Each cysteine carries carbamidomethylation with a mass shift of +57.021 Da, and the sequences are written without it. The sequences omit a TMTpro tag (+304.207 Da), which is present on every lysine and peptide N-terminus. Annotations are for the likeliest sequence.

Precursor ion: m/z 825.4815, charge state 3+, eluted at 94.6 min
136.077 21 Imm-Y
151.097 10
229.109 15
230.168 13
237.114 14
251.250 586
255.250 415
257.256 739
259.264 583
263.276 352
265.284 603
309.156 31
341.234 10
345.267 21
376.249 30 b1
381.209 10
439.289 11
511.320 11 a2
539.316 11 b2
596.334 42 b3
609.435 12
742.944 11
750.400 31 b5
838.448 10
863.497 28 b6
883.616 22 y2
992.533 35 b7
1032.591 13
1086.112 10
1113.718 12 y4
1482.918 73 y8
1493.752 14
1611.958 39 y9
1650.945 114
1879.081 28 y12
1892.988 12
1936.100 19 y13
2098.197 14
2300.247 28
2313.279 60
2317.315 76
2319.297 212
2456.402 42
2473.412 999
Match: AYGPGIEPTGNMVKK (prob. 90%)
Error: +1.7 ppm | Backbone bonds with an ion: 8 of 14 | Measured neutral mass: 2473.423 Da

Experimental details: Taxon: Cricetulus griseus. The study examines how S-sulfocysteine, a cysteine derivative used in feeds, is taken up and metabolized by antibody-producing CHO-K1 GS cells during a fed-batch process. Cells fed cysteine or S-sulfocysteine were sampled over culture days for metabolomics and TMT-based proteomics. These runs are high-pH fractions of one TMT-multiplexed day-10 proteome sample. Experimental condition: run type: fraction series; strain: CHO-K1 GS; material: cells; extract: tryptic peptides, high pH reversed-phase fraction; fraction: fraction 4. Digestion enzyme: trypsin. Acquired on timsTOF Pro.